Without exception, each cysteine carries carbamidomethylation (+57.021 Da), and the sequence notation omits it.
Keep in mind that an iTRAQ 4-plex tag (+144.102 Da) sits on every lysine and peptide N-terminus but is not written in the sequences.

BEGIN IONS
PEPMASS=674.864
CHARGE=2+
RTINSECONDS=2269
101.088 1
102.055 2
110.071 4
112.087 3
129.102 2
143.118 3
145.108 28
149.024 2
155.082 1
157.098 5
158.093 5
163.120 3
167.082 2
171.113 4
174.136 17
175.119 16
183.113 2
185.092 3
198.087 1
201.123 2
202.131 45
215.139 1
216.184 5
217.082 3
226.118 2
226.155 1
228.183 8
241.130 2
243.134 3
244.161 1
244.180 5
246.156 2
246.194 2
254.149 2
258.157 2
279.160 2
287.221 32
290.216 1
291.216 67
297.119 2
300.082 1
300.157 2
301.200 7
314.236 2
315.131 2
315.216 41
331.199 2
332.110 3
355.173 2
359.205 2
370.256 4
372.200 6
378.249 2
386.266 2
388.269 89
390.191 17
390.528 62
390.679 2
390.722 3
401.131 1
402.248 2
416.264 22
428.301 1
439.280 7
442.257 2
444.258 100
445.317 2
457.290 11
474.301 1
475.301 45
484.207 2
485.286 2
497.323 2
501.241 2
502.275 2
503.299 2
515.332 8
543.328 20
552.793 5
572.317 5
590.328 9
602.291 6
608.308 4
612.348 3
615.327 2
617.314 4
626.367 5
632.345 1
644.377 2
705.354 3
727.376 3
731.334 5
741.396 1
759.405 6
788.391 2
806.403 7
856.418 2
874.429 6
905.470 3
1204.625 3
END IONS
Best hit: GLEVTDDSPK
Probability: 99%
Calculated monoisotopic mass: 1347.7125 Da; Share of listed intensity explained: 70%; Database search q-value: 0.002; Source protein: Alanine--tRNA ligase, cytoplasmic (AARS1, P49588); Position in protein: 477-486; Organism: Homo sapiens; Measured neutral mass: 1347.713 Da; Order not shown by the fragments: none
Fragment annotation: {"imm. E": 102.055, "intact tag": 145.108, "int. SP-CO": 157.098, "int. SP-H2O": 167.082, "a1": 174.136, "int. VT-H2O": 183.113, "int. SP": 185.092, "int. VT": 201.123, "b1": 202.131, "int. LE-CO": 215.139, "int. TD": 217.082, "int. LE": 243.134, "a2": 287.221, "y1": 291.216, "b2": 315.216, "int. TDD": 332.110, "y2-H2O": 370.256, "y2": 388.269, "a3": 416.264, "b3": 444.258, "y3-H2O": 457.290, "y3": 475.301, "a4": 515.332, "b4": 543.328, "y4-H2O": 572.317, "y4": 590.328, "b5-H2O": 626.367, "b5": 644.377, "y5": 705.354, "b6-H2O": 741.396, "b6": 759.405, "y6-H2O": 788.391, "y6": 806.403, "b7-H2O": 856.418, "b7": 874.429, "y7": 905.470}

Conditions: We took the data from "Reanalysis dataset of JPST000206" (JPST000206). The sample was prepared from Homo sapiens. IMAC phosphopeptide enrichment, iTRAQ labelling (metastatic 116/117, parent 114/115), SCX fractionation, reversed-phase LC-MS/MS on LTQ Orbitrap Velos with HCD or CID fragmentation. Conditions of this sample: strain: HCT116; material: cells; extract: IMAC phosphopeptide enrichment; itraq mix: metastatic clone (116, 117) and non-metastatic parent clone (114, 115). The peptides result from digestion with trypsin. Measurements were performed with LTQ Orbitrap Velos as the instrument.